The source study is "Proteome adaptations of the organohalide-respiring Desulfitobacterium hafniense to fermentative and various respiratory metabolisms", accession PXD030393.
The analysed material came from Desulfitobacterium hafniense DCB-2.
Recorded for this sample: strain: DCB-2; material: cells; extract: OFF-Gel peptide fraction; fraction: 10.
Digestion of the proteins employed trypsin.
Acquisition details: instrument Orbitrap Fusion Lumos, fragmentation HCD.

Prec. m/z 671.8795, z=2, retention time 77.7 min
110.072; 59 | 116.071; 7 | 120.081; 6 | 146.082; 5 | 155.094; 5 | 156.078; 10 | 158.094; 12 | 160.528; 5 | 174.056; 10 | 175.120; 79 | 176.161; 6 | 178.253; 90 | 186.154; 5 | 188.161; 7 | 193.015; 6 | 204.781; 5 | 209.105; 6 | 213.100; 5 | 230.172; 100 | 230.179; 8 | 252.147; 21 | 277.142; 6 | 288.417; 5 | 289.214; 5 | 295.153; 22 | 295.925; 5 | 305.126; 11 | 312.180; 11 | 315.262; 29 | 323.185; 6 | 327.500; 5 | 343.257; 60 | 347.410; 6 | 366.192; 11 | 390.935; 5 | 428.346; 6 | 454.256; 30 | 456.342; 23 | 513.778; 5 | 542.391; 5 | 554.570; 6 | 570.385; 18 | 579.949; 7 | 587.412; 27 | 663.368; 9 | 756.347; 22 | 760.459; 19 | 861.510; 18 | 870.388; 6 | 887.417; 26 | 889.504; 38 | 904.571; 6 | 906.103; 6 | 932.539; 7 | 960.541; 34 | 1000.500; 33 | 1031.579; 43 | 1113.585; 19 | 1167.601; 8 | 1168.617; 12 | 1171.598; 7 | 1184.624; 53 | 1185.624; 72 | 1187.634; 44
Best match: [TMT6plex]-LLNW[Trp->Kynurenin]EAAHR
Match probability: 0.90
Molecular formula: C57[13C]4H96N17[15N]O16
Calculated monoisotopic mass: 1341.7356 Da
Precursor mass error: +6.6 ppm
Explained intensity: 58%
Backbone bonds with an ion: 8 of 8
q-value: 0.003
Protein match: Methylated-DNA--protein-cysteine methyltransferase (Dhaf_1333, B8G271)
Neutral mass: 1341.744 Da
Order taken from the database: none
Labelled peaks:
175.12 y1
312.18 y2
454.26 y4
887.42 y7
1000.50 y8
343.26 b1
456.34 b2
570.39 b3
760.46 b4
889.50 b5
960.54 b6
1031.58 b7
158.09 y1-NH3
295.15 y2-NH3
366.19 y3-NH3
756.35 y6-NH3
870.39 y7-NH3
315.26 a1
428.35 a2
542.39 a3
861.51 a5
663.37 prec-NH3²⁺
209.11 int(AH)
305.13 int(NW[Trp->Kynurenin])
110.07 immonium H
230.17 tag ion